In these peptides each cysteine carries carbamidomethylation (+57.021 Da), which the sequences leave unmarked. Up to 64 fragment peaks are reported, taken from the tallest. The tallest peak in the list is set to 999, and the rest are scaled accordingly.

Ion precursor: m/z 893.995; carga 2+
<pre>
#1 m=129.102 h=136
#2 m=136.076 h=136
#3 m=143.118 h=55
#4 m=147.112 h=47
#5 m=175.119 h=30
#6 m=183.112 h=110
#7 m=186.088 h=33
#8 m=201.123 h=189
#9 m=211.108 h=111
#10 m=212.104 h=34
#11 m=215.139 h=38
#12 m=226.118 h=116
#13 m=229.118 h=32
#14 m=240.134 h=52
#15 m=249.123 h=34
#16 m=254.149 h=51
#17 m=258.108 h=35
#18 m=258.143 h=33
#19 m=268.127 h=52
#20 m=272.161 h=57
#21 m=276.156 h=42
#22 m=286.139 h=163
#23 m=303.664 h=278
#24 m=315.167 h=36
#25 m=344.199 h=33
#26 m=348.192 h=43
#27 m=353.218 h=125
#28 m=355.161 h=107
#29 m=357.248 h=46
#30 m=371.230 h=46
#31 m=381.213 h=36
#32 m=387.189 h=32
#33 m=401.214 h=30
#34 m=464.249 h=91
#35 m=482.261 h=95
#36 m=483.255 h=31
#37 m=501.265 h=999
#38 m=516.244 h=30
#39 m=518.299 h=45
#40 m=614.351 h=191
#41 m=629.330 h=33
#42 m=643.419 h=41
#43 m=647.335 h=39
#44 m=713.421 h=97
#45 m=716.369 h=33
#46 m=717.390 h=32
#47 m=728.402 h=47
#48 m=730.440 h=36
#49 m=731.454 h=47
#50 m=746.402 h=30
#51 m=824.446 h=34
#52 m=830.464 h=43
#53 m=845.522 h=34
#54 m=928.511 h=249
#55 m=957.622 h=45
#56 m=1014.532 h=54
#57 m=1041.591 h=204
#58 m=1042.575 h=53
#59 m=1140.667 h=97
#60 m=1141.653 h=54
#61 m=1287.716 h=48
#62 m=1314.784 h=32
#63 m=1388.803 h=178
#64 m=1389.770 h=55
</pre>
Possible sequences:
#1 EVGITFVISQVLPQEK (confidence 0.90)
Modifications: none | Elemental formula: C82H135N19O25 | Calculated monoisotopic mass: 1785.9877 Da | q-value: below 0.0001 | Protein: Copper-exporting P-type ATPase (IGS65_005740, A0AAX1K0A7) | Taxon: Streptococcus mutans | Measured neutral mass: 1785.975 Da
Explained peaks: 147.112 [y1]; 276.156 [y2]; 501.265 [y4]; 614.351 [y5]; 713.421 [y6]; 928.511 [y8]; 1041.591 [y9]; 1140.667 [y10]; 1287.716 [y11]; 1388.803 [y12]; 229.118 [b2]; 286.139 [b3]; 647.335 [b6]; 746.402 [b7]; 129.102 [y1-H2O]; 387.189 [y3-NH3]; 483.255 [y4-H2O]; 824.446 [y7-NH3]; 211.108 [b2-H2O]; 268.127 [b3-H2O]; 381.213 [b4-H2O]; 482.261 [b5-H2O]; 629.330 [b6-H2O]; 728.402 [b7-H2O]; 201.123 [a2]; 258.143 [a3]; 215.139 [internal-IT]; 226.118 [internal-PQ]; 249.123 [internal-TF]; 254.149 [internal-GIT-H2O]; 258.108 [internal-QE]; 272.161 [internal-GIT]; 315.167 [internal-SQV]; 348.192 [internal-TFV]; 355.161 [internal-PQE]; 371.230 [internal-VGIT]

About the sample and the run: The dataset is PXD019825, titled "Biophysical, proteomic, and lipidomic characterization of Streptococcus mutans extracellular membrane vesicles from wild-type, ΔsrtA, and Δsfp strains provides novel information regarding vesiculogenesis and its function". Source organism: Streptococcus mutans serotype C. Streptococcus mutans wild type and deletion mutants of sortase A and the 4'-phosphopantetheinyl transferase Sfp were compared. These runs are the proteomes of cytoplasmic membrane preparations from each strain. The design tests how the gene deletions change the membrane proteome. Recorded for this sample: material: cytoplasmic membrane; medium: Terleckyj defined medium; genotype: wild type. Proteins were cut into peptides with trypsin. The instrument was Q Exactive HF.